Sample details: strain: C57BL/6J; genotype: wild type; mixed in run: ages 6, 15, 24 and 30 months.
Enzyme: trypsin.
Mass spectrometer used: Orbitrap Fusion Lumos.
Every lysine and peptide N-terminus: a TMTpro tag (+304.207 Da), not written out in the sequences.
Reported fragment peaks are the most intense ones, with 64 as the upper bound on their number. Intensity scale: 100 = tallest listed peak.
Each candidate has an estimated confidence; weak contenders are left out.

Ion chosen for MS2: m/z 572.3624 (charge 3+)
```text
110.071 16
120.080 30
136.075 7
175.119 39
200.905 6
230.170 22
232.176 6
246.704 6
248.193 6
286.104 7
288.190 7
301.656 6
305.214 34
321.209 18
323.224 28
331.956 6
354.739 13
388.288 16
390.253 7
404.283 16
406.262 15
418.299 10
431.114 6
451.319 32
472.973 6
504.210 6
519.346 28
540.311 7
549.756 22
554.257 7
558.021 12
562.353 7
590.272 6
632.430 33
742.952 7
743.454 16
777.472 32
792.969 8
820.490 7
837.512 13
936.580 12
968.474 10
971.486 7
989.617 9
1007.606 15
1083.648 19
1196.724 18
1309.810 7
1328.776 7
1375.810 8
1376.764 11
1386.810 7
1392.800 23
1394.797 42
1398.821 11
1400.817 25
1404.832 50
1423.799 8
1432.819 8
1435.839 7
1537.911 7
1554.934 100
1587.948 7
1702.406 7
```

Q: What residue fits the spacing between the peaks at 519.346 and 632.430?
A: The step is 113.084; leucine or isoleucine (L/I) has residue mass 113.084 and matches it.

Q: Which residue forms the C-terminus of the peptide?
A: Arginine [R].

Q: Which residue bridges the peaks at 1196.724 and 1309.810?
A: The separation is 113.086, consistent with leucine or isoleucine (L/I) at residue mass 113.084.

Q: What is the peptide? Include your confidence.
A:
1. TIIFVETKR [99%]

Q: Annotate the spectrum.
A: 120.080 imm. F, 175.119 y1, 305.214 whole tag, 354.739 y3 2+, 406.262 b1, 519.346 b2, 632.430 b3, 820.490 y4-NH3, 837.512 y4, 936.580 y5, 1007.606 b6, 1083.648 y6, 1196.724 y7, 1309.810 y8

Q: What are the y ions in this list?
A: y1, y3, y4, y5, y6, y7 and y8.

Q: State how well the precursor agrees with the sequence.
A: The computed m/z is 572.3619; the error is therefore +0.9 ppm.

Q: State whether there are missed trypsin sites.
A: 1 skipped, after K8.

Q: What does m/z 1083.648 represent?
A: The identity of the m/z 1083.648 peak is y6: the last 6 residues (FVETKR), charge 1+.